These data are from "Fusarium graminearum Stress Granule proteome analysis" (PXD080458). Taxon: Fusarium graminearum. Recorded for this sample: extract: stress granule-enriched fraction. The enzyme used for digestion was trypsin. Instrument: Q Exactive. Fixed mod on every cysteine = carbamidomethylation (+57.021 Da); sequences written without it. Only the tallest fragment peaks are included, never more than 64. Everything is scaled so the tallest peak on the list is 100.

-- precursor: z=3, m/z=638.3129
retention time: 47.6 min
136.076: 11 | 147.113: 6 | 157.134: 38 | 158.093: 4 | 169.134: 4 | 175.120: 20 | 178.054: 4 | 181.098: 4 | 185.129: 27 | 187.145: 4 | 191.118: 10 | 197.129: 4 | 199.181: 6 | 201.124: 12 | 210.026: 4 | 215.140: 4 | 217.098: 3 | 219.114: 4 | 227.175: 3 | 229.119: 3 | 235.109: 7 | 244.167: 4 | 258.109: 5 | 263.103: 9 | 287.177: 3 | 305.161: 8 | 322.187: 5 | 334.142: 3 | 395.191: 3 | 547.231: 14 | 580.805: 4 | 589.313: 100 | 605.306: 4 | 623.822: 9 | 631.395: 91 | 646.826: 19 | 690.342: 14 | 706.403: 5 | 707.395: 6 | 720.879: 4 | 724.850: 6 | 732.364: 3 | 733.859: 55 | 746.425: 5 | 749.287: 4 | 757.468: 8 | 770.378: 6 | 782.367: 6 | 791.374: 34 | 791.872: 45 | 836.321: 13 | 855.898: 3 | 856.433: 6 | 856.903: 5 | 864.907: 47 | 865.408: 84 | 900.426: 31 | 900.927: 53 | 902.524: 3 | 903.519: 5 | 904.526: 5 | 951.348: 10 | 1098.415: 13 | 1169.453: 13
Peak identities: 175.120 y_1 +R | 322.187 y_2 +F | 631.395 y_5 +PVI | 746.425 y_6 +D | 902.524 y_7 +R | 589.313 y_10++ +GSM | 646.826 y_11++ +N[Deamidated] | 690.342 y_12++ +S | 733.859 y_13++ +S | 791.374 y_14++ +D | 864.907 y_15++ +F | 900.426 y_16++ +A | 185.129 b_2 +IA | 158.093 y_1-NH3 | 305.161 y_2-NH3 | 580.805 y_10-NH3++ | 724.850 y_13-H2O++ | 782.367 y_14-H2O++ | 855.898 y_15-H2O++ | 157.134 a_2 | 169.134 internal PV-CO | 191.118 internal AF-CO | 197.129 internal PV | 219.114 internal AF | 235.109 internal FD-CO | 263.103 internal FD | 334.142 internal AFD | 791.872 y_14++ iso1 | 865.408 y_15++ iso1 | 900.927 y_16++ iso1
Call: IAFDSSN[Deamidated]GSMRDPVIFR, 99%
Modified residues: deamidation on N7; Chemical formula: C83H129N23O27S; Calculated monoisotopic mass: 1911.9149 Da; Precursor error: +1.0 ppm; Bonds covered: 12 of 16; Source protein: glutamate--tRNA ligase (FUG_LOCUS542030, A0A4U9F0U5); Protein's organism: Gibberella zeae; Order taken from the database: G8-M10, P13-I15